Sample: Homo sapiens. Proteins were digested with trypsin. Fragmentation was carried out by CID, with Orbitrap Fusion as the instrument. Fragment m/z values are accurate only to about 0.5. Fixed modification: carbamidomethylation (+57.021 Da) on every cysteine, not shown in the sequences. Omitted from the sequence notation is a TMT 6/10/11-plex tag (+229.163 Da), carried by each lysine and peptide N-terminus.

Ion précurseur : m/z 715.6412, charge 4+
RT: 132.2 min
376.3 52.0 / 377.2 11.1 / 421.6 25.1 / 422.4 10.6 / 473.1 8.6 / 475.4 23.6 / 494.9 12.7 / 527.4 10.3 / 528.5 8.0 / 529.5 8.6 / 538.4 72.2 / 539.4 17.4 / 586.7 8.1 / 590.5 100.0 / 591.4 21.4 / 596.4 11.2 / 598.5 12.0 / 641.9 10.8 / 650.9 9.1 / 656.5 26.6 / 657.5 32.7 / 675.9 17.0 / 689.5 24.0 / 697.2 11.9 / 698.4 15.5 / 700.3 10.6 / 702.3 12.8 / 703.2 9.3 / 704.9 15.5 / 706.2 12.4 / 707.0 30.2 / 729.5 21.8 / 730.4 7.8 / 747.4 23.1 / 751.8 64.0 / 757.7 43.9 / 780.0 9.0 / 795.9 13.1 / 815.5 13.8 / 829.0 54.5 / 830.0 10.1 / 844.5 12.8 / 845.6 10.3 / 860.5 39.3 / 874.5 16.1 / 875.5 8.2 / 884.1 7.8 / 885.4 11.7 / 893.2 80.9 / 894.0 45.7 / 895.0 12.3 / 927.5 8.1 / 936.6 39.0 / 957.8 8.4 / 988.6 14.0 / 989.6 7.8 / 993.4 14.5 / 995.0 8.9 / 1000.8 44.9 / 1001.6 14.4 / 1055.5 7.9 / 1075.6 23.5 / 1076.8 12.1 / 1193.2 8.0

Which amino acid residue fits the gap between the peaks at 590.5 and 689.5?
The match is valine (V): gap 99.0, residue mass 99.1.

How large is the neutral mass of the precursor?
2858.536 Da, the result of (m/z minus 1.00728) times 4.

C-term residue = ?
Lysine, i.e. K.

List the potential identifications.
TTDLSIQSPSADLEVQAGQVDVK, probability 0.99

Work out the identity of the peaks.
590.5 y3; 893.2 y15++; 538.4 b8++; 376.3 y1; 1000.8 y17++; 860.5 b6; 936.6 y16++; 689.5 y4; 475.4 y2; 1075.6 b8; 747.4 b5; 591.4 y3 13C; 874.5 y6; 988.6 b7; 844.5 y14++ or b14++; 377.2 y1 13C; 780.0 b13++; 875.5 y6 13C; 1193.2 b21++; 884.1 y15-H2O++; 989.6 b7 13C

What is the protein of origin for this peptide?
Protein AHNAK2 (AHNAK2, Q8IVF2), residues 4178 to 4200.